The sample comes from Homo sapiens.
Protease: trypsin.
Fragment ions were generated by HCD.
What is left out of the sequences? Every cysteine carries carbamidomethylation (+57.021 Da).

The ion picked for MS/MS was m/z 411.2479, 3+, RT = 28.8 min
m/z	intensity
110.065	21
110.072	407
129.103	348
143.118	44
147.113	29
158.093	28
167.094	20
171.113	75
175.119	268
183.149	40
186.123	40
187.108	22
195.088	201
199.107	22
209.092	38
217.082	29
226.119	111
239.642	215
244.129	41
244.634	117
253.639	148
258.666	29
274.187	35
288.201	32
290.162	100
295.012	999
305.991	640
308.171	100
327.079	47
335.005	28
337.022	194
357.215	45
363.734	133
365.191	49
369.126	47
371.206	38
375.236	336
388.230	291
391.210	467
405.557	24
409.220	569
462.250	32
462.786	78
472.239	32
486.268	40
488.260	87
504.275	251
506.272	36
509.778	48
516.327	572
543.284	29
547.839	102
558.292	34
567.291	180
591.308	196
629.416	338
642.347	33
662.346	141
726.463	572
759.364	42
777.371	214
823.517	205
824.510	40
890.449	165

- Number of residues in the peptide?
  The peptide is 11 residues long.

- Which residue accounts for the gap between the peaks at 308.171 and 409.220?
  For a gap of 101.049, the match is threonine (T), with residue mass 101.048.

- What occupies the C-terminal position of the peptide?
  Arginine, R.

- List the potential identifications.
  HGITPPLKNVR
How sure: very high

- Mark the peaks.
  175.119 → y1 +R
274.187 → y2 +V
388.230 → y3 +N
516.327 → y4 +K
258.666 → y4++
629.416 → y5 +L
726.463 → y6 +P
363.734 → y6++
823.517 → y7 +P
462.786 → y8++ +T
547.839 → y10++ +GI
195.088 → b2 +HG
308.171 → b3 +I
409.220 → b4 +T
506.272 → b5 +P
253.639 → b5++
158.093 → y1-NH3
371.206 → y3-NH3
290.162 → b3-H2O
391.210 → b4-H2O
488.260 → b5-H2O
244.634 → b5-H2O++
167.094 → a2
143.118 → internal GI-CO
171.113 → internal GI
199.107 → internal TP
110.072 → H immonium